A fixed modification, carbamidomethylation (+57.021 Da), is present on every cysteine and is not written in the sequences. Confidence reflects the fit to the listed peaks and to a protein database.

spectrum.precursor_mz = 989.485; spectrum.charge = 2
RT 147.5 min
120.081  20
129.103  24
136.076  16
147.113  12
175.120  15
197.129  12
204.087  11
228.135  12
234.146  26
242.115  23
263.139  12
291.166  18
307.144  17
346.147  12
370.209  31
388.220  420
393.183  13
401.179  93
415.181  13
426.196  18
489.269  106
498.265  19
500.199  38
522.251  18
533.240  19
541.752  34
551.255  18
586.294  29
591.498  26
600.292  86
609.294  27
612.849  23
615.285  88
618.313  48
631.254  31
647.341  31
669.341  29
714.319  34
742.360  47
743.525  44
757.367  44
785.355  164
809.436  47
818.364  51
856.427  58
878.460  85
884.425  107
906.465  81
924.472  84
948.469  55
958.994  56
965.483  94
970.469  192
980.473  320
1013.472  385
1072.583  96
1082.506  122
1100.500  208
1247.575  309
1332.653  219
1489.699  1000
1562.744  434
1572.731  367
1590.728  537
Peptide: REDGAANAVESFLETPGSK
Confidence: 0.99
Elemental formula: C83H132N24O32; Calculated mass: 1976.9439 Da; Bond coverage: 13 of 18; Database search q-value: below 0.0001; Source protein: N-terminal acetyltransferase complex subunit NA RG 1, putative (BN1205_064170, B6KDY4); Location: 477-495; Precursor neutral mass: 1976.955 Da; Residues whose order the peaks leave open: R1-D3, G4-N7
Explained peaks:
- 147.113: y1
- 234.146: y2
- 291.166: y3
- 388.220: y4
- 489.269: y5
- 618.313: y6
- 878.460: y8
- 401.179: b3
- 714.319: b7
- 785.355: b8
- 884.425: b9
- 1013.472: b10
- 1100.500: b11
- 1247.575: b12
- 1489.699: b14
- 1590.728: b15
- 129.103: y1-H2O
- 370.209: y4-H2O
- 948.469: y9-NH3
- 541.752: b11-H2O²⁺
- 615.285: b12-H2O²⁺
- 1572.731: b15-H2O
- 856.427: a9
- 1562.744: a15
- 980.473: precursor-H2O²⁺
- 242.115: int. PGS
- 120.081: F immonium

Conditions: Species in the dataset: Homo sapiens and Toxoplasma gondii RH. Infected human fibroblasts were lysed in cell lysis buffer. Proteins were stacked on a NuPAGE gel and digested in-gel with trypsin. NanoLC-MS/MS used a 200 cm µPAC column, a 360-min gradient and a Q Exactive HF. Experimental condition: strain: RH AP2XII-1 mAID / AP2XI-2 mAID; material: infected human foreskin fibroblast cells; genotype: AP2XII-1 and AP2XI-2 conditional double knockdown (auxin-inducible degron); treatment: indole-3-acetic acid (AP2 depletion); time: 48 h; medium: DMEM with 10% fetal bovine serum. Proteins were digested with trypsin. The peptides were measured on Q Exactive HF.